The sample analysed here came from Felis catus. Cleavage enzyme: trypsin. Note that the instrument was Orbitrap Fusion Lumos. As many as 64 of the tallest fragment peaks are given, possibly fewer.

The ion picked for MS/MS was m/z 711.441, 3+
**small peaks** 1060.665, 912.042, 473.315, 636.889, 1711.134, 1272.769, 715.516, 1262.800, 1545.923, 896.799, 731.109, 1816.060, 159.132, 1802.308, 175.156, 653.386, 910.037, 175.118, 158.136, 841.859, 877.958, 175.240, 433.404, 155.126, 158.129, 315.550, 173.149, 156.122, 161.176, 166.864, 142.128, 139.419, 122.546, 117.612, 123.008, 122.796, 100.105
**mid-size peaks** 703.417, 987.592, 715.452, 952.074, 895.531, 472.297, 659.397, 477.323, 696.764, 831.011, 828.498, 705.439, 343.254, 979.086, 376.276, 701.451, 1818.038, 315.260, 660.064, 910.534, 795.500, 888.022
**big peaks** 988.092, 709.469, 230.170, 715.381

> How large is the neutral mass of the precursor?
2131.301 Da, obtained as 3 × (m/z − 1.00728).

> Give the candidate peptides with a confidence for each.
1. [TMT6plex]-LEAGDK[TMT6plex]K[TMT6plex]PETK[TMT6plex] - high

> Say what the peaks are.
y1: 376.276
y2: 477.323
y4: 703.417
y5: 1060.665
y6(2+): 709.469
y8(2+): 795.500
y9(2+): 831.011
y10(2+): 895.531
b1: 343.254
b2: 472.297
b5: 715.381
b7(2+): 715.452
b9(2+): 828.498
a1: 315.260
parent-H2O(3+): 705.439
tag ion: 230.170